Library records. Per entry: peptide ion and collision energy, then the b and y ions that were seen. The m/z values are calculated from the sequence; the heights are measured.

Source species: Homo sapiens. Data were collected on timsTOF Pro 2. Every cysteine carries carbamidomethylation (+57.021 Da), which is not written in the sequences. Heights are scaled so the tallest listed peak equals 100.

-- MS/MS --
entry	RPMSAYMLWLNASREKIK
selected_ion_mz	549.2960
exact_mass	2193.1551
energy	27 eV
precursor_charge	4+
254.161 | 22 b2; 260.197 | 19 y2; 388.292 | 10 y3; 419.191 | 23 b7²⁺; 473.277 | 21 y8²⁺; 475.733 | 22 b8²⁺;
529.819 | 58 y9²⁺; 543.271 | 32 b5; 622.859 | 80 y10²⁺; 673.436 | 19 y5; 679.401 | 58 y11²⁺; 682.336 | 10 b11²⁺;
706.334 | 100 b6; 744.921 | 58 y12²⁺; 760.468 | 14 y6; 826.453 | 18 y13²⁺; 831.505 | 8 y7; 837.375 | 20 b7;
839.421 | 6 b14²⁺; 945.548 | 20 y8; 950.459 | 10 b8; 1058.632 | 13 y9; 1136.538 | 2 b9

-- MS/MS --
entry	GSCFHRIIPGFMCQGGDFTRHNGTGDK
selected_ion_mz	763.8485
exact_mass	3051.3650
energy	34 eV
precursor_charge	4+
319.161 | 5 y3; 373.164 | 91 b6²⁺; 429.706 | 41 b7²⁺; 452.160 | 53 b4; 486.248 | 100 b8²⁺; 563.285 | 60 b10²⁺;
566.778 | 92 y10²⁺; 589.219 | 34 b5; 624.292 | 59 y11²⁺; 636.819 | 65 b11²⁺; 681.313 | 66 y13²⁺; 702.339 | 13 b12²⁺;
728.332 | 33 y7; 745.320 | 39 b6; 745.343 | 56 y14²⁺; 825.358 | 65 y15²⁺; 858.404 | 58 b7; 890.878 | 53 y16²⁺;
964.412 | 53 y17²⁺; 971.488 | 40 b8; 992.923 | 67 y18²⁺; 1041.449 | 72 y19²⁺; 1068.541 | 55 b9; 1097.991 | 41 y20²⁺;
1272.631 | 33 b11

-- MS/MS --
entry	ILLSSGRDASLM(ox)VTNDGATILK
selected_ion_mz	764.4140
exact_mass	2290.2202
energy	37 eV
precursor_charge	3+
227.175 | 70 b2; 373.281 | 73 y3; 416.232 | 100 y8²⁺; 500.775 | 86 b10²⁺; 545.366 | 39 y5; 571.345 | 46 b6;
602.387 | 50 y6; 630.834 | 66 b12²⁺; 831.457 | 25 y8; 842.473 | 22 b8; 860.949 | 49 y16²⁺; 889.459 | 57 y17²⁺;
913.510 | 34 b9; 932.505 | 35 y9; 932.975 | 90 y18²⁺; 976.491 | 90 y19²⁺; 1000.542 | 79 b10; 1031.573 | 48 y10;
1033.033 | 95 y20²⁺; 1089.575 | 62 y21²⁺; 1113.626 | 18 b11; 1178.609 | 35 y11; 1260.662 | 44 b12